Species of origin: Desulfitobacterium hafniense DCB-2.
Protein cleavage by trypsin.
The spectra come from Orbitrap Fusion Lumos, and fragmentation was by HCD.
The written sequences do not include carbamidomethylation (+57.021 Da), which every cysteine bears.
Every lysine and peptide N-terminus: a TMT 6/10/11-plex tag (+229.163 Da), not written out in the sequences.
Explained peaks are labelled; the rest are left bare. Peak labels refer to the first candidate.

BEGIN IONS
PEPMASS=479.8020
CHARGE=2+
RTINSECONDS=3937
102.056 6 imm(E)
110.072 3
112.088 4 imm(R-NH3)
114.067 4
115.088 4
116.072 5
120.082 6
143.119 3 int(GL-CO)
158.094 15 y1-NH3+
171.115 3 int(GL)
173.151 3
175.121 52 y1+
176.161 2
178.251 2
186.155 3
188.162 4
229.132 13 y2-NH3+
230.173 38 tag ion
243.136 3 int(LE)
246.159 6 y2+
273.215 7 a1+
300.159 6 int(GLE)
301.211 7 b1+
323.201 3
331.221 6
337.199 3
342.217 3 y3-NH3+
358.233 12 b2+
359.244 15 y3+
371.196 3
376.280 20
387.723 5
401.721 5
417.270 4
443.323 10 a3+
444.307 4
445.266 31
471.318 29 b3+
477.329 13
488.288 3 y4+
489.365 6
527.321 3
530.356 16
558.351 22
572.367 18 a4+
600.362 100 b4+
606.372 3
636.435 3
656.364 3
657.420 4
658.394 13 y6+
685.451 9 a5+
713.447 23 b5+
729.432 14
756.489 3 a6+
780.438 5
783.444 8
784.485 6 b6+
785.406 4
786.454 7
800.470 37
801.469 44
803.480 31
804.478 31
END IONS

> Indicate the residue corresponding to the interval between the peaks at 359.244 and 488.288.
Gap of 129.044 observed, consistent with residue mass 129.043 for glutamate (E).

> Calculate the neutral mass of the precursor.
957.589 Da; that is (m/z − 1.00728) times 2.

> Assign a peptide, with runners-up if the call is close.
AGLEIAR
Match probability: 99%